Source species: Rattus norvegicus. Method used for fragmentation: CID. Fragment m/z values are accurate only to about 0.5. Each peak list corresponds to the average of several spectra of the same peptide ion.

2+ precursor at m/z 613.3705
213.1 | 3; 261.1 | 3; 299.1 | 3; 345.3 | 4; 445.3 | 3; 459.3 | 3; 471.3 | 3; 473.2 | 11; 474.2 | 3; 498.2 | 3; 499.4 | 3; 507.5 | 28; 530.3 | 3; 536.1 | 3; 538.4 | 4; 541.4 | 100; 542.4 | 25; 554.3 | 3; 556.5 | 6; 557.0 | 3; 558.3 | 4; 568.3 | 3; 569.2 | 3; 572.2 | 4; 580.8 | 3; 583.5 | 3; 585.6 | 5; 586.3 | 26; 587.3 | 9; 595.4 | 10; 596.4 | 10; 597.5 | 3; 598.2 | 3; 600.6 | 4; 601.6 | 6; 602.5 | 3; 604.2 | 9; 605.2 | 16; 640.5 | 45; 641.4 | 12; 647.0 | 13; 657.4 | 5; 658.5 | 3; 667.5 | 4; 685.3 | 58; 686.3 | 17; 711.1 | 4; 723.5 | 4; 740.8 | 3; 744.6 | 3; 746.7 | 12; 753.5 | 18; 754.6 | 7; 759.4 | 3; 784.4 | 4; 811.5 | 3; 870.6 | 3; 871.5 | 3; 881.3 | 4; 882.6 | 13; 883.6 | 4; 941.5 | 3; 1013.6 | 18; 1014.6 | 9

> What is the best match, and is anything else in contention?
LVMELVPVGLR
Reliability: almost certain
Other contenders: none found

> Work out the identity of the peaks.
213.1: b2
345.3: y3
445.3: a4
473.2: b4
474.2: b4 M+1
507.5: y9^2+
541.4: y5
542.4: y5 M+1
558.3: a5
568.3: b5-H2O
586.3: b5
587.3: b5 M+1
604.2: prec-H2O^2+
605.2: prec-NH3^2+
640.5: y6
641.4: y6 M+1
657.4: a6
685.3: b6
686.3: b6 M+1
753.5: y7
754.6: y7 M+1
882.6: y8
883.6: y8 M+1
1013.6: y9
1014.6: y9 M+1

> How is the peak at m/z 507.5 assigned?
The ion y9^2+ gives the peak at m/z 507.5; it corresponds to the last 9 residues (MELVPVGLR), charge 2+.